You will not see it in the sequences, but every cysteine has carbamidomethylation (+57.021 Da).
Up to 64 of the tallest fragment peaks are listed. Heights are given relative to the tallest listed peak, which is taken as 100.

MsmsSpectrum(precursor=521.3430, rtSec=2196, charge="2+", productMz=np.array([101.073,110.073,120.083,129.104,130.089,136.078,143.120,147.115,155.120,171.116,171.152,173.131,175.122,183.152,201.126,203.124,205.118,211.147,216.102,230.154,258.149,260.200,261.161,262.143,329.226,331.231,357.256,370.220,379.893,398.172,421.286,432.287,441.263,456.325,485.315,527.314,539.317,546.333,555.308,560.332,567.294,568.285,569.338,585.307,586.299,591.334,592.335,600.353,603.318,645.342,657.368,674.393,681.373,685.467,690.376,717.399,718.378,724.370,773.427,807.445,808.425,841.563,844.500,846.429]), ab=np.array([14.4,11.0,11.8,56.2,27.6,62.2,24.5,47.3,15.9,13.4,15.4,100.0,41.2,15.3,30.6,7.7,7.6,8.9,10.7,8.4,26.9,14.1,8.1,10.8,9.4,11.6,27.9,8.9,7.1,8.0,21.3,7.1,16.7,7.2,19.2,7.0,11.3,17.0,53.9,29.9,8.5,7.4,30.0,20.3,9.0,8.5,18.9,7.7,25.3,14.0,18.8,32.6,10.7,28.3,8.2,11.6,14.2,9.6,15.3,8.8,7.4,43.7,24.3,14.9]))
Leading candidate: SLGVTKVPIK - confident, 99%
Modifications: none
Theoretical neutral mass: 1040.6594 Da
Mass error: +11.6 ppm
Intensity explained: 38%
Observed mass: 1040.671 Da
Marked peaks:
mz,ion
147.12,y1
260.20,y2
357.26,y3
456.33,y4
685.47,y6
841.56,y8
421.29,y8(2+)
201.13,b2
258.15,b3
129.10,y1-H2O
130.09,y1-NH3
569.34,b6-NH3
173.13,a2
230.15,a3
329.23,int. VTK
Likely co-fragmented peptide: KANTTSIGLQNTAIK (3+), giving y4 432.29, y5 546.33, b6 603.32, y6 674.39, b8 773.43, y8 844.50

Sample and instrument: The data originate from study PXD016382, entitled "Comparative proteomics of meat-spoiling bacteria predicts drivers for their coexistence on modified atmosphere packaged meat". Sample details: material: bacterial cells; medium: meat simulation medium; time: exponential growth phase. Proteolytic enzyme: trypsin. Data were collected with HCD fragmentation on Q Exactive HF-X.